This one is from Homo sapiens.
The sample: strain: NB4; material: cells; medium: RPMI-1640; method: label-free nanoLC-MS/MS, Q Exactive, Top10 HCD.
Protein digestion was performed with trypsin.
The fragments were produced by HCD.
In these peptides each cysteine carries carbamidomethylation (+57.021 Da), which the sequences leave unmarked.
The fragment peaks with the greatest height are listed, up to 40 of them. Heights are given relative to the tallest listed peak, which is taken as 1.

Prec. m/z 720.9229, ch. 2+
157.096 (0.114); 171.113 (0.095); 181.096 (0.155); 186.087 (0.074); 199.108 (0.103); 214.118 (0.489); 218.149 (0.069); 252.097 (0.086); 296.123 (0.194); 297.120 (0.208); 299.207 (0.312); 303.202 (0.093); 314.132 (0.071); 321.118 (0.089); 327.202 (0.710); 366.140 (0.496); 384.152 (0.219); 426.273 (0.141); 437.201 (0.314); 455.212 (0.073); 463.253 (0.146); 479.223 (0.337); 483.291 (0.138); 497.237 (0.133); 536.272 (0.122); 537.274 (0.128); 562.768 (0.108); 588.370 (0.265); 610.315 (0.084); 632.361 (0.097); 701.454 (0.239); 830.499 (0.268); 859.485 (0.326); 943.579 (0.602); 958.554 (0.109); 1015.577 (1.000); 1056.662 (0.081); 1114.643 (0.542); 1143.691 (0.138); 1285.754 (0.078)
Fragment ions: y3 +GVK 303.202, y6 +TLD 632.361, y8 +NL 859.485, y9 +V 958.554, y10 +G 1015.577, y11 +V 1114.643, b1 +[+43.0058]-L 157.096, b2 +G 214.118, b3 +L 327.202, b4 +V 426.273, b5 +G 483.291, a3 299.207, internal-GL 171.113
Best match: [+43.0058]-LGLVGVNLTLDGVK, firm
Mods: carbamylation on the N-terminus
Theoretical neutral mass: 1439.8348 Da
Mass error: -2.4 ppm
Intensity explained: 46%
Backbone bonds with an ion: 8 of 13